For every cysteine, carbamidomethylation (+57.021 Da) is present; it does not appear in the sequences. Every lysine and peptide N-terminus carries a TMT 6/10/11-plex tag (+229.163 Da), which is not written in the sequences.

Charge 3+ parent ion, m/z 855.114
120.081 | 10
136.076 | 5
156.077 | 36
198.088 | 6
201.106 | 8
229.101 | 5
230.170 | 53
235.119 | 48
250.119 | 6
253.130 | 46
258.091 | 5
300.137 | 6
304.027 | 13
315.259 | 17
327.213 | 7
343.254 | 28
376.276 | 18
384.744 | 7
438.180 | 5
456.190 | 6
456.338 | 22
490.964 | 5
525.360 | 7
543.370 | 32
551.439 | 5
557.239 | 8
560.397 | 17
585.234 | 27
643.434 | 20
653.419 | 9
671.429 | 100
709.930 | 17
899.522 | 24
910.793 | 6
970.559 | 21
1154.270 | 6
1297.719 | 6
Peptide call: LLSQPMALPPCTEPTFQGLPH (prob. 0.90)
Calculated mass: 2562.3177 Da
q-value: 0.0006
Protein: Uncharacterized protein C1orf50 homolog (Q5EBG8)
Measured neutral mass: 2562.320 Da
Residues the ladder does not order: P5-M6, L8-L19
Fragment assignments: 120.081 is immonium F, 156.077 is y_1+, 201.106 is int. PM-CO, 229.101 is int. PM, 230.170 is tag ion, 235.119 is y_2-H2O+, 253.130 is y_2+, 258.091 is int. PC, 300.137 is int. PMA, 315.259 is a_1+, 343.254 is b_1+, 456.190 is int. PPCT, 456.338 is b_2+, 525.360 is b_3-H2O+, 543.370 is b_3+, 585.234 is int. PPCTE, 643.434 is a_4+, 653.419 is b_4-H2O+, 671.429 is b_4+, 899.522 is b_6+, 970.559 is b_7+

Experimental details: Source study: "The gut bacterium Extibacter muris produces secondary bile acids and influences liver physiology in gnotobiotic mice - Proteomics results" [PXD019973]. The sample analysed here came from Mus musculus. Liver lysed in urea/CHAPS buffer, desalted, TMT-10-plex labelled; nano-UPLC (C18, 150 min gradient) on Q Exactive HF; search against mouse UniProt in ProteomeDiscoverer 2.2. Sample conditions: material: liver. Protein cleavage by trypsin. MS/MS acquired on Q Exactive HF.